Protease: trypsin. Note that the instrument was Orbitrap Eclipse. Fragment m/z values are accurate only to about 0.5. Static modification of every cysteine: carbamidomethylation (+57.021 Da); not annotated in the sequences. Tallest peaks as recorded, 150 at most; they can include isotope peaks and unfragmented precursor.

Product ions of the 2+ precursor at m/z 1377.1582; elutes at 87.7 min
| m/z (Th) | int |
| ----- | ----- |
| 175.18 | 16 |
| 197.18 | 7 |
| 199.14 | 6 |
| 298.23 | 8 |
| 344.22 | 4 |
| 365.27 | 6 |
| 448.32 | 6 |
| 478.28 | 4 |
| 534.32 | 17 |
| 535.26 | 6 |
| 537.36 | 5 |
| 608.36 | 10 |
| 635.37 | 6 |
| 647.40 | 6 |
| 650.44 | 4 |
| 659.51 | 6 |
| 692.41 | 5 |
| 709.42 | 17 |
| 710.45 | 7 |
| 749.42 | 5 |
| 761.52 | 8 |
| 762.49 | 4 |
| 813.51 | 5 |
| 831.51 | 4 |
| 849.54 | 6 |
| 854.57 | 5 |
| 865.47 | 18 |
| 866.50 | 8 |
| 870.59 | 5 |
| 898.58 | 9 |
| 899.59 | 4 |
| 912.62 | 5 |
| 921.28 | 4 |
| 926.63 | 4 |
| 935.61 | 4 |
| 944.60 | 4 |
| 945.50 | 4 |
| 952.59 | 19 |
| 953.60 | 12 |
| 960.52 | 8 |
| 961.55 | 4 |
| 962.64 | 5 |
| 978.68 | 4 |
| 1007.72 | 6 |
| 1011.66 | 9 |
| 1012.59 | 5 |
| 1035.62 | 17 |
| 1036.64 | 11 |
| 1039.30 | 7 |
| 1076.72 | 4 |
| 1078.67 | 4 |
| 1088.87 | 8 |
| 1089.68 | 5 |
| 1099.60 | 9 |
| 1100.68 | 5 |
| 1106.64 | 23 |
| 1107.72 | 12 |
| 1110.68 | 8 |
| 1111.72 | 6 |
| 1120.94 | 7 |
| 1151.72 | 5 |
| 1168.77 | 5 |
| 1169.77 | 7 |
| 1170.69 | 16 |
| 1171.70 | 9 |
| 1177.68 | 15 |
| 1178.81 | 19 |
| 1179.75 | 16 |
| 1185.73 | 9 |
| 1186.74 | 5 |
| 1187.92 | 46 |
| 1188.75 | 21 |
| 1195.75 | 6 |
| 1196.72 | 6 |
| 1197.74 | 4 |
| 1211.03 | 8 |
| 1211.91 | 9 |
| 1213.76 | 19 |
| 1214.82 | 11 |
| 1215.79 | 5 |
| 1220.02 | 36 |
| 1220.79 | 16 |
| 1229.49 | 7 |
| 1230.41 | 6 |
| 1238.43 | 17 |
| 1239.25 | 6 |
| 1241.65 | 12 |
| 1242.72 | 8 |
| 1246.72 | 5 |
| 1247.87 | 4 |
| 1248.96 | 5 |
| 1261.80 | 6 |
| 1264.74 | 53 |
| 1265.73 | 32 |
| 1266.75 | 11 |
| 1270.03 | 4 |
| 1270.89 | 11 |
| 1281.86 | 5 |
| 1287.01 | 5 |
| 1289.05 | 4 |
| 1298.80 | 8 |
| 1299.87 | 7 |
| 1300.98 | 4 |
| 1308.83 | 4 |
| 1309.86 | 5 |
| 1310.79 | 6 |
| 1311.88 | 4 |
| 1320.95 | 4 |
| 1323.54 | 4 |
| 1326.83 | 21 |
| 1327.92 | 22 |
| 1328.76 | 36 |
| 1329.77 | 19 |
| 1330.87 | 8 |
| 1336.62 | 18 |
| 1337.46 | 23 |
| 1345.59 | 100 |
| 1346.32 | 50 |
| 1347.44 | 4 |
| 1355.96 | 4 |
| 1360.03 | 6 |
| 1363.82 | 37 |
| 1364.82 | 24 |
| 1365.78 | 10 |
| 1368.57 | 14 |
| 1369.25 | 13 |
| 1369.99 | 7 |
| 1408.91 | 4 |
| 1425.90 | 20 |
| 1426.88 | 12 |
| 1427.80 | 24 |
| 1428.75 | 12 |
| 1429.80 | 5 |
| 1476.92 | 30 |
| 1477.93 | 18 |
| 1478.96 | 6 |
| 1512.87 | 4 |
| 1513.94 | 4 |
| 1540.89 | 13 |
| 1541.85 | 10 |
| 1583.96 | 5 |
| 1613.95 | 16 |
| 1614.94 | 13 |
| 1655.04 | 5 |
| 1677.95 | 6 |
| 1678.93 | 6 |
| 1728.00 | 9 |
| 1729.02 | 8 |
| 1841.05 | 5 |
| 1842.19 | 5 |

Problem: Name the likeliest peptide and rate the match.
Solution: LTTPTYGDLNHLVSAAM(ox)SGVTCCLR
Certainty: confident

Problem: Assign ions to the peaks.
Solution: 175.18 [y1], 197.18 [b2-H2O], 298.23 [b3-H2O], 448.32 [y3], 608.36 [y4], 659.51 [b6-H2O], 692.41 [y5-NH3], 709.42 [y5], 710.45 [y5 M+1], 831.51 [b8-H2O], 849.54 [b8], 865.47 [y7], 866.50 [y7 M+1], 935.61 [y8-NH3], 944.60 [b9-H2O], 952.59 [y8], 953.60 [y8 M+1], 962.64 [b9], 1076.72 [b10], 1099.60 [y9], 1100.68 [y9 M+1], 1170.69 [y10], 1171.70 [y10 M+1], 1185.73 [a11], 1195.75 [b11-H2O], 1196.72 [b11-NH3], 1197.74 [b11-NH3 M+1], 1213.76 [b11], 1214.82 [b11 M+1], 1220.02 [y22(2+)], 1241.65 [y11], 1242.72 [y11 M+1], 1298.80 [a12], 1308.83 [b12-H2O], 1309.86 [b12-NH3], 1310.79 [y12-H2O], 1311.88 [y12-H2O M+1], 1326.83 [b12], 1328.76 [y12], 1329.77 [y12 M+1], 1368.57 [parent-H2O(2+)], 1408.91 [b13-NH3], 1425.90 [b13], 1426.88 [b13 M+1], 1427.80 [y13], 1428.75 [y13 M+1], 1512.87 [b14], 1513.94 [b14 M+1], 1540.89 [y14], 1541.85 [y14 M+1], 1583.96 [b15], 1655.04 [b16], 1677.95 [y15], 1678.93 [y15 M+1]

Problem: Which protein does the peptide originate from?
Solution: Tubulin beta chain (P10878), residues 217 to 241.

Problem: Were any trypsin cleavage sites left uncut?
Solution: No, none.

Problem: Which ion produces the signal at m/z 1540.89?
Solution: m/z 1540.89, ion y14, the last 14 residues (LVSAAMSGVTCCLR), charge 1+.